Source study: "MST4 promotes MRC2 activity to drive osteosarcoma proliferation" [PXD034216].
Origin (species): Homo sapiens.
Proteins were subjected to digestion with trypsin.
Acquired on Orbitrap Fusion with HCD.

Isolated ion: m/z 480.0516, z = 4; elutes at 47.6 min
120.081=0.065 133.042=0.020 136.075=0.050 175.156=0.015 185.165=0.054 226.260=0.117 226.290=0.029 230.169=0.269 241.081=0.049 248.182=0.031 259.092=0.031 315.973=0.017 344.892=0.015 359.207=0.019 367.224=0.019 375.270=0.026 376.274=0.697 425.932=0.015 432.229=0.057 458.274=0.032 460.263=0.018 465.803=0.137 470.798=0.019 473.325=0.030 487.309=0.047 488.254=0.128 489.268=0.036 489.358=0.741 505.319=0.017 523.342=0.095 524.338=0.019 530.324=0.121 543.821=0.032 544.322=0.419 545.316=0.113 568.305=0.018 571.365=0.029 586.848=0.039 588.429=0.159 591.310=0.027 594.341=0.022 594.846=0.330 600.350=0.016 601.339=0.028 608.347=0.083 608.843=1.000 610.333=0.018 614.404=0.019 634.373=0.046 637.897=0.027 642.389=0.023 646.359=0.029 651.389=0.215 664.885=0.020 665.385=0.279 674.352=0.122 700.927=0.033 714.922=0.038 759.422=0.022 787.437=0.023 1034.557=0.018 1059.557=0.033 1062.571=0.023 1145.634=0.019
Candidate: (tmt)-EELK(tmt)EELVLK(tmt)
Match probability: 0.99
Mods: a TMT 6/10/11-plex tag on the N-terminus, a TMT 6/10/11-plex tag on K4 and a TMT 6/10/11-plex tag on K10; Chemical formula: C79[13C]12H156N15[15N]3O25; Monoisotopic mass: 1916.1803 Da; Share of listed intensity explained: 62%; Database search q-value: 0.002; Measured neutral mass: 1916.177 Da
Identified fragments: 376.274 y1 | 489.358 y2 | 588.429 y3 | 488.254 b2 | 601.339 b3 | 544.322 b5^2+ | 608.843 b6^2+ | 665.385 b7^2+ | 714.922 b8^2+ | 470.798 b4-H2O^2+ | 460.263 a2 | 241.081 int. EE-H2O | 259.092 int. EE | 487.309 int. K(tmt)E | 230.169 intact tag